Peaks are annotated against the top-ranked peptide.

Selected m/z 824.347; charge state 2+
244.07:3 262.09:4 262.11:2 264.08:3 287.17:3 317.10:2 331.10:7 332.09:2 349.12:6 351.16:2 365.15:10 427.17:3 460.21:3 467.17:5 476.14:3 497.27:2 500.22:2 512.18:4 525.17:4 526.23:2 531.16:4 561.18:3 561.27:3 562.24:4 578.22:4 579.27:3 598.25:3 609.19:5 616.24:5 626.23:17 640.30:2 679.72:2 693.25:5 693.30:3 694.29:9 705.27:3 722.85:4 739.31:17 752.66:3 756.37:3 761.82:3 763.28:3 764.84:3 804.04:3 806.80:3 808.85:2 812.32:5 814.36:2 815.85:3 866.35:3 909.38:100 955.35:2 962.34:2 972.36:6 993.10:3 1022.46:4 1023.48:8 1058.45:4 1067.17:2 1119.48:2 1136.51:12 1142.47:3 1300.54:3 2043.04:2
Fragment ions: y8 (909.38), b5 (626.23), b6 (739.31), y10 (1136.51), int(SYN) (365.15), b3-H2O (331.10), b3 (349.12), b5-NH3 (609.19), y7 (812.32), b4 (512.18), y9 (1022.46), b2 (262.09), b2-H2O (244.07), parent-NH3^2 (815.85), y10-NH3 (1119.48)
Best candidate: C[Carbamidomethyl]TSYNIPC[Carbamidomethyl]TSDMAK (90%)
Chemical formula: C66H106N18O25S3; Matched intensity: 55%; Bonds covered: 6 of 13; Measured neutral mass: 1646.679 Da; Order not fixed by the main ion series: C1-T2, C8-K14

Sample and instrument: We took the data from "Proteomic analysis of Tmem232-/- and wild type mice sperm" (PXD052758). Sample species: Mus musculus. The digest was prepared with trypsin. Run on timsTOF Pro. Multiply charged fragments may be listed at their singly charged m/z, since the data were charge-deconvoluted.